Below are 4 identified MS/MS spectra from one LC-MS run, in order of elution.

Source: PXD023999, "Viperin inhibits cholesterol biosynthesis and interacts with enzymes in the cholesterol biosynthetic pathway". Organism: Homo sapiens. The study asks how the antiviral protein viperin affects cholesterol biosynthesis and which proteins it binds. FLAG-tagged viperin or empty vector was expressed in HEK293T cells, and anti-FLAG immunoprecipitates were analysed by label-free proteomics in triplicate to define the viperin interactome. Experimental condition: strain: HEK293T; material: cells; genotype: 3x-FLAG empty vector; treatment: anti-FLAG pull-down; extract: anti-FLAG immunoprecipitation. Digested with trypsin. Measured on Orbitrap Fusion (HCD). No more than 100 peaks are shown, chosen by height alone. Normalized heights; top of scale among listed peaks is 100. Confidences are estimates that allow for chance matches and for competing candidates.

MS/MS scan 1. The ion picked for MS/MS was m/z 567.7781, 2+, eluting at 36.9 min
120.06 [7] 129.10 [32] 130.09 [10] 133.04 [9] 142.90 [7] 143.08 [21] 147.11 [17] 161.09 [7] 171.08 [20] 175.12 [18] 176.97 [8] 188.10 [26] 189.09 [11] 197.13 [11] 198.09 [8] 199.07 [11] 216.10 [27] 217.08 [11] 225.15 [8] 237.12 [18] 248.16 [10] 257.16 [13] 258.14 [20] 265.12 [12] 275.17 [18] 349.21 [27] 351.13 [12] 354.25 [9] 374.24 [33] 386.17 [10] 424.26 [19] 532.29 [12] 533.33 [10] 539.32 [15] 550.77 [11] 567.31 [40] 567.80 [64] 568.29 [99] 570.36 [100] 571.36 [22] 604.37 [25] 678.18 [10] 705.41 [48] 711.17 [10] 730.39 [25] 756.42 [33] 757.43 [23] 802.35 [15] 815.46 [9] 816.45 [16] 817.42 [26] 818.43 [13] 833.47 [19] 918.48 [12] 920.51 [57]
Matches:
1. ESTSC[Carbamidomethyl]PVVQK, probability 99%
Mods: carbamidomethylation on C5
Monoisotopic mass: 1133.5387 Da
Error: +2.6 ppm
Observed mass: 1133.542 Da
Fragment matches: 129.10 is y1-H2O | 130.09 is y1-NH3 | 133.04 is C(cam) immonium | 147.11 is y1 | 189.09 is a2 | 199.07 is b2-H2O | 217.08 is b2 | 257.16 is y2-H2O | 258.14 is y2-NH3 | 275.17 is y2 | 374.24 is y3 | 570.36 is y5 | 571.36 is y5 isotope | 730.39 is y6 | 817.42 is y7 | 818.43 is y7 isotope | 918.48 is y8
Probable co-eluting peptide: NTSQTAAITTK (2+, m/z 568.30): 216.10 is b2 | 248.16 is y2 | 349.21 is y3 | 533.33 is y5 | 604.37 is y6 | 705.41 is y7 | 833.47 is y8 | 920.51 is y9

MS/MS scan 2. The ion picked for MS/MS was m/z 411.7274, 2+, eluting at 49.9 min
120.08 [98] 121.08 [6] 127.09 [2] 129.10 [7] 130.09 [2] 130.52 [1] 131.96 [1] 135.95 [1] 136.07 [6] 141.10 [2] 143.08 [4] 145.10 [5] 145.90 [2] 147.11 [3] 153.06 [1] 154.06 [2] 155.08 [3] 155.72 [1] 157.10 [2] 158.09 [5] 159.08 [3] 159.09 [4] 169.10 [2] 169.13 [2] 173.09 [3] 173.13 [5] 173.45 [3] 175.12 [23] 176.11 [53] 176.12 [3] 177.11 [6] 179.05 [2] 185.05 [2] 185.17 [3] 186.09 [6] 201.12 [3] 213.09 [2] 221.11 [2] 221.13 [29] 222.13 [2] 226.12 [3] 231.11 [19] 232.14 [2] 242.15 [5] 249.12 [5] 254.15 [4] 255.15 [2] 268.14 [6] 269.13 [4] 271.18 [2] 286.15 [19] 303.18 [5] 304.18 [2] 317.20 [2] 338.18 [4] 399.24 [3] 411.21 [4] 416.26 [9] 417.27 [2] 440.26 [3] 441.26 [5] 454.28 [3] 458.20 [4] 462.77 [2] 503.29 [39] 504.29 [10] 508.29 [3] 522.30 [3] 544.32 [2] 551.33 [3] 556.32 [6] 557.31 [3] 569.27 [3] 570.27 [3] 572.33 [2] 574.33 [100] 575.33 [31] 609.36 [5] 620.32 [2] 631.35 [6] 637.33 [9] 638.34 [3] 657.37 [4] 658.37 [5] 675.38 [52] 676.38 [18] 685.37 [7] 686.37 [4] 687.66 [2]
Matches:
1. FTASIQR, probability 99%
Mods: none
Monoisotopic mass: 821.4396 Da
Error: +0.8 ppm
Observed mass: 821.440 Da
Fragment matches: 120.08 is F immonium | 121.08 is F immonium isotope | 145.10 is internal TA-CO | 155.08 is internal TA-H2O | 158.09 is y1-NH3 | 159.08 is internal AS | 173.09 is internal TA | 173.13 is internal SI-CO | 175.12 is y1 | 176.12 is y1 isotope | 201.12 is internal SI | 221.13 is a2 | 222.13 is a2 isotope | 231.11 is b2-H2O | 242.15 is internal IQ | 249.12 is b2 | 286.15 is y2-NH3 | 303.18 is y2 | 304.18 is y2 isotope | 399.24 is y3-NH3 | 416.26 is y3 | 417.27 is y3 isotope | 503.29 is y4 | 504.29 is y4 isotope | 556.32 is y5-H2O | 557.31 is y5-NH3 | 574.33 is y5 | 575.33 is y5 isotope | 657.37 is y6-H2O | 675.38 is y6 | 676.38 is y6 isotope

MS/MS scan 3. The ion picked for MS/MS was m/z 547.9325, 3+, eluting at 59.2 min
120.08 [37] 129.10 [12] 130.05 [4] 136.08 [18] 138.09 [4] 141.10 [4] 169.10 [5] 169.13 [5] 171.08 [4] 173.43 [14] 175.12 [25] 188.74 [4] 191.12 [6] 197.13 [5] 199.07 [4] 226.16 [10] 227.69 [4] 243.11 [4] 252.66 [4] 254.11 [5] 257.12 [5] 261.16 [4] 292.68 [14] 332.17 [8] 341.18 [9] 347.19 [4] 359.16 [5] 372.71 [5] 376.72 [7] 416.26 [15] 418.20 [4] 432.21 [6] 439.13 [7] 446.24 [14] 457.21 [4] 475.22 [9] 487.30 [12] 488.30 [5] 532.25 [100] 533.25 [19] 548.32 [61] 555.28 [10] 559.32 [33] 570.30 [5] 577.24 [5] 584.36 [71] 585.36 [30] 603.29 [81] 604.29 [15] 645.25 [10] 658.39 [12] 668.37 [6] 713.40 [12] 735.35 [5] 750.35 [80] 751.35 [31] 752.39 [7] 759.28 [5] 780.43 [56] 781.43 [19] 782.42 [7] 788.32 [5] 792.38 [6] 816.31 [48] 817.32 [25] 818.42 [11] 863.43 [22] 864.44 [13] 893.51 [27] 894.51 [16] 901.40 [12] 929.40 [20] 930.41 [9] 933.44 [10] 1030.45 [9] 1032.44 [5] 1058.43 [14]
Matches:
1. DREEDGGGLEPAAVAR, probability 99%
Mods: none
Monoisotopic mass: 1640.7754 Da
Error: +0.1 ppm
Observed mass: 1640.776 Da
Fragment matches: 175.12 is y1 | 292.68 is y6^2 | 416.26 is y4 | 487.30 is y5 | 488.30 is y5 isotope | 584.36 is y6 | 585.36 is y6 isotope | 645.25 is b5 | 713.40 is y7 | 759.28 is b7 | 788.32 is a8 | 816.31 is b8 | 817.32 is b8 isotope | 901.40 is a9 | 929.40 is b9 | 930.41 is b9 isotope | 1030.45 is a10 | 1058.43 is b10

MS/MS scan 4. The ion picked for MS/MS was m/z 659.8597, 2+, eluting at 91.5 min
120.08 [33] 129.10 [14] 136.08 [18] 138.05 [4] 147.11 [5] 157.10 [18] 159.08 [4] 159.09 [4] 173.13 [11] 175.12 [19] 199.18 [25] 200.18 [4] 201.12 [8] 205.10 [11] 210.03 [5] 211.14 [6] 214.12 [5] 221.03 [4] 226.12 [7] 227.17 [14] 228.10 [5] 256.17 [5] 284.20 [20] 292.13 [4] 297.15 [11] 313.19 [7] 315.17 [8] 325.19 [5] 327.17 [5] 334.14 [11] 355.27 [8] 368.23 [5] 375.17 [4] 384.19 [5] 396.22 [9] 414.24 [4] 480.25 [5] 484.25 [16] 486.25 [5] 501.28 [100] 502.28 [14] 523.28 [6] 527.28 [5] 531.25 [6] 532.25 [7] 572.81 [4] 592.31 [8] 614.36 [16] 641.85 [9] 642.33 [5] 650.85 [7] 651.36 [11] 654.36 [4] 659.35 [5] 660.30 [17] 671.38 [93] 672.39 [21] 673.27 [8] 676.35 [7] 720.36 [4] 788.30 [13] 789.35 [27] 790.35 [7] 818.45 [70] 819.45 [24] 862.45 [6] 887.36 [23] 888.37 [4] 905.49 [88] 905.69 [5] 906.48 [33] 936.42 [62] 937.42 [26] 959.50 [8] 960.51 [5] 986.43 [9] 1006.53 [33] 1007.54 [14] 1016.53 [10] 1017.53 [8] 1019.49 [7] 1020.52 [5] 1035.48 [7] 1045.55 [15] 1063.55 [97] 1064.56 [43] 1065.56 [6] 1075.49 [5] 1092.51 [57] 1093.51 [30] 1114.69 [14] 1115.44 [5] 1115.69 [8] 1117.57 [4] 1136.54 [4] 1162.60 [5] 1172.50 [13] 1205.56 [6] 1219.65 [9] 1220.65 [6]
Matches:
1. VGVGTSFGLPQTR, probability 99%
Mods: none
Monoisotopic mass: 1317.7041 Da
Error: +0.6 ppm
Observed mass: 1317.705 Da
Fragment matches: 120.08 is F immonium | 129.10 is a2 | 157.10 is b2 | 159.08 is internal GT | 175.12 is y1 | 205.10 is internal FG | 211.14 is internal LP | 214.12 is internal GVG | 226.12 is internal PQ | 256.17 is b3 | 292.13 is internal SFG | 313.19 is b4 | 315.17 is internal GVGT | 327.17 is internal PQT | 396.22 is b5-H2O | 414.24 is b5 | 484.25 is y4-NH3 | 501.28 is y4 | 502.28 is y4 isotope | 523.28 is y10-H2O^2 | 572.81 is y11-H2O^2 | 614.36 is y5 | 650.85 is prec-H2O^2 | 651.36 is prec-H2O^2 isotope | 654.36 is y6-NH3 | 671.38 is y6 | 672.39 is y6 isotope | 818.45 is b9 | 819.45 is b9 isotope | 905.49 is y8 | 906.48 is y8 isotope | 1006.53 is y9 | 1007.54 is y9 isotope | 1045.55 is y10-H2O | 1063.55 is y10 | 1064.56 is y10 isotope | 1065.56 is y10 2nd isotope | 1219.65 is y12
Probable co-eluting peptide: LLGVFEQNQDR (2+, m/z 659.84): 227.17 is b2 | 284.20 is b3 | 532.25 is y4 | 789.35 is y6 | 936.42 is y7 | 1035.48 is y8 | 1092.51 is y9